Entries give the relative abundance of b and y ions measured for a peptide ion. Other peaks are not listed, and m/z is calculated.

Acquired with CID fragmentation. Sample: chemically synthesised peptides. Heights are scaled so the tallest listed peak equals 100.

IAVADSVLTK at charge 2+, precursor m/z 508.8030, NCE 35
185.1284 35 b2
248.1605 5 y2
284.1969 21 b3
355.2340 10 b4
361.2445 4 y3
416.7424 44 y8^2+
452.2609 8 y9^2+
460.3130 3 y4
470.2609 6 b5
547.3450 9 y5
557.2930 2 b6
656.3614 2 b7
662.3719 39 y6
733.4091 68 y7
769.4454 4 b8
832.4775 100 y8
870.4931 3 b9
903.5146 8 y9

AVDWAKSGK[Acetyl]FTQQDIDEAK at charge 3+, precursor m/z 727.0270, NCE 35
218.1499 3 y2
286.1397 5 b3
288.1554 1 y5^2+
347.1925 4 y3
409.6982 3 y7^2+
462.2195 10 y4
472.2191 7 b4
473.7274 4 y8^2+
493.2587 3 b9^2+
524.2513 10 y9^2+
543.2562 16 b5
566.7929 5 b10^2+
575.3035 6 y5
597.7855 18 y10^2+
617.3168 7 b11^2+
671.3511 3 b6
681.3461 15 b12^2+
682.8383 9 y11^2+
690.3304 21 y6
711.3490 6 y12^2+
745.3754 12 b13^2+
754.8650 8 y13^2+
758.3832 3 b7
802.8888 6 b14^2+
815.4046 7 b8
818.3890 34 y7
818.9125 22 y14^2+
854.4310 27 y15^2+
859.4308 9 b15^2+
916.9443 11 b16^2+
946.4476 16 y8
947.4707 34 y16^2+
981.4656 13 b17^2+
985.5101 11 b9
1004.9842 100 y17^2+
1016.9842 14 b18^2+
1047.4952 17 y9
1132.5786 9 b10
1194.5637 10 y10
1233.6262 2 b11

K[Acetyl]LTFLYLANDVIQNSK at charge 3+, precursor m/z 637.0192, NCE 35
234.1448 3 y2
284.1969 3 b2
295.1689 1 y5^2+
344.7030 2 y6^2+
348.1878 16 y3
385.2445 1 b3
404.7338 2 b6^2+
459.2380 14 y8^2+
461.2758 31 b7^2+
476.2463 35 y4
494.7565 4 y9^2+
496.7944 32 b8^2+
532.3130 3 b4
551.2986 6 y10^2+
553.8159 4 b9^2+
589.3304 56 y5
611.3293 100 b10^2+
645.3970 11 b5
660.8635 32 b11^2+
688.3988 16 y6
689.3723 7 y12^2+
717.4056 27 b12^2+
762.9065 3 y13^2+
781.4349 7 b13^2+
803.4258 13 y7
808.4603 35 b6
813.4303 3 y14^2+
838.4564 6 b14^2+
869.9724 2 y15^2+
881.9724 12 b15^2+
917.4687 18 y8
921.5444 20 b7
988.5058 12 y9
992.5815 10 b8
1106.6245 2 b9
1221.6514 7 b10
1320.7198 7 b11

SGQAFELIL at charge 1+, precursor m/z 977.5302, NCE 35
491.2249 1 b5
620.2675 4 b6
705.4182 2 y6
733.3515 28 b7
846.4356 100 b8

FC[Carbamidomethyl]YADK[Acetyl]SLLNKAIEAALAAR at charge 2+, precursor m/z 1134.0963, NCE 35
430.2773 11 y4
471.1697 6 b3
501.3144 14 y5
542.2068 5 b4
564.3302 2 y11^2+
572.3515 35 y6
620.8723 2 y12^2+
627.7948 10 b10^2+
657.2337 14 b5
677.4142 3 y13^2+
701.3940 43 y7
720.9303 6 y14^2+
727.3608 3 b12^2+
783.9029 3 b13^2+
805.9830 72 y15^2+
814.4781 52 y8
827.3392 14 b6
848.4242 8 b14^2+
863.4965 28 y16^2+
883.9427 10 b15^2+
885.5153 87 y9
899.0151 17 y17^2+
914.3713 10 b7
919.4613 7 b16^2+
976.0033 4 b17^2+
980.5468 58 y18^2+
1011.5219 10 b18^2+
1013.6102 57 y10
1027.4553 28 b8
1047.0404 5 b19^2+
1060.5620 13 y19^2+
1127.6531 40 y11
1140.5394 11 b9
1240.7372 100 y12
1254.5823 13 b10
1353.8213 50 y13
1382.6772 10 b11
1440.8533 87 y14
1453.7144 29 b12
1566.7985 17 b13
1610.9589 47 y15
1695.8411 16 b14
1725.9857 11 y16
1766.8782 4 b15
1797.0228 7 y17
1837.9153 7 b16
1950.9994 6 b17
1960.0862 5 y18

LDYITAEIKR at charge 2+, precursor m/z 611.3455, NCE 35
175.1190 3 y1
229.1183 3 b2
303.2139 3 y2
359.2163 4 y6^2+
392.1816 35 b3
415.7584 4 y7^2+
416.2980 15 y3
497.2900 95 y8^2+
505.2657 18 b4
545.3406 17 y4
554.8035 20 y9^2+
616.3777 12 y5
677.3505 4 b6
717.4254 100 y6
806.3931 5 b7
830.5094 26 y7
919.4771 3 b8
993.5728 11 y8
1047.5721 2 b9
1108.5997 2 y9

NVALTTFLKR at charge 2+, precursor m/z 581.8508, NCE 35
175.1190 3 y1
214.1186 23 b2
285.1557 30 b3
303.2139 4 y2
383.2345 4 y6^2+
398.2398 7 b4
416.2980 6 y3
439.7766 7 y7^2+
475.2951 100 y8^2+
499.2875 5 b5
524.8293 13 y9^2+
563.3664 16 y4
664.4141 25 y5
747.4036 3 b7
765.4617 65 y6
860.4876 4 b8
878.5458 44 y7
949.5829 76 y8

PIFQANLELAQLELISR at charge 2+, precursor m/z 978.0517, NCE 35
358.2125 6 b3
375.2350 13 y3
486.2711 15 b4
488.3191 29 y4
521.8164 2 y9^2+
557.3082 18 b5
617.3617 31 y5
642.8797 1 y11^2+
671.3511 11 b6
730.4457 35 y6
784.4352 26 b7
799.4490 5 y14^2+
858.5043 51 y7
872.9832 26 y15^2+
913.4778 20 b8
929.5414 80 y8
1026.5619 21 b9
1042.6255 72 y9
1097.5990 22 b10
1171.6681 100 y10
1225.6576 12 b11
1284.7522 33 y11
1338.7416 15 b12
1398.7952 51 y12
1467.7842 14 b13
1469.8323 38 y13
1580.8683 11 b14
1597.8907 12 y14
1693.9524 12 b15
1744.9592 6 y15
1780.9844 2 b16

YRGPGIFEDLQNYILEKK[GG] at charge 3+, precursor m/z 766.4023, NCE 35
261.1557 16 y1
320.1717 5 b2
372.7343 2 y5^2+
389.2507 27 y2
396.2136 1 b7^2+
454.2660 3 y6^2+
460.7349 3 b8^2+
474.2459 2 b4
511.2875 4 y7^2+
518.2933 41 y3
531.2674 2 b5
574.7904 13 b10^2+
575.3168 11 y8^2+
631.3774 100 y4
638.8196 17 b11^2+
644.3515 18 b6
689.3723 9 y10^2+
695.8411 35 b12^2+
744.4614 86 y5
777.3728 23 b13^2+
791.4199 9 b7
827.4278 7 y12^2+
833.9149 20 b14^2+
883.9698 3 y13^2+
890.4568 21 b15^2+
907.5247 34 y6
920.4625 13 b8
954.9781 21 b16^2+
961.0069 2 y15^2+
989.5176 6 y16^2+
1019.0256 8 b17^2+
1021.5677 37 y7
1035.4894 21 b9
1067.5682 2 y17^2+
1148.5735 14 b10
1149.6262 19 y8
1262.7103 2 y9
1276.6321 8 b11
1377.7373 1 y10
1390.6750 2 b12
1553.7383 1 b13
1666.8224 2 b14
1779.9065 1 b15